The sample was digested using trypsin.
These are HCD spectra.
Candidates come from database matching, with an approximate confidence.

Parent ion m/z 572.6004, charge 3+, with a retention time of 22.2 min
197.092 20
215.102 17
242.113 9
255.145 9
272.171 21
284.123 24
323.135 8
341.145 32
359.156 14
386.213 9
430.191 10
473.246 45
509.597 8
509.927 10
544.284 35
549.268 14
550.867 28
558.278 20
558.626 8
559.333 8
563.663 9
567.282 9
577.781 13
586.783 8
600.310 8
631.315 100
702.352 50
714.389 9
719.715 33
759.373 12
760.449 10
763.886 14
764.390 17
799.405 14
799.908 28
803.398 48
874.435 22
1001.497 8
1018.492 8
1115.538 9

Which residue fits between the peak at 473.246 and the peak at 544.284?
The difference is 71.038, which corresponds to alanine (A), residue mass 71.037.

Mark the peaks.
272.171 y2 +PR; 386.213 y3 +N; 473.246 y4 +S; 544.284 y5 +A; 631.315 y6 +S; 702.352 y7 +A; 803.398 y8 +T; 874.435 y9 +A; 1018.492 y11 +GS; 1115.538 y12 +P; 558.278 y12^2+; 586.783 y13^2+ +G; 215.102 b2 +(+42.01)-AT; 359.156 b4 +SG; 430.191 b5 +A; 255.145 y2-NH3; 549.268 y12-H2O^2+; 577.781 y13-H2O^2+; 197.092 b2-H2O; 284.123 b3-H2O; 341.145 b4-H2O; 242.113 internal PGS

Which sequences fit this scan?
(+42.01)-ATSGANGPGSATASASNPR
ID confidence: firm
Lower-ranked matches: none in contention

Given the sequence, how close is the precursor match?
m/z (calc) = 572.6030; error = -4.5 ppm.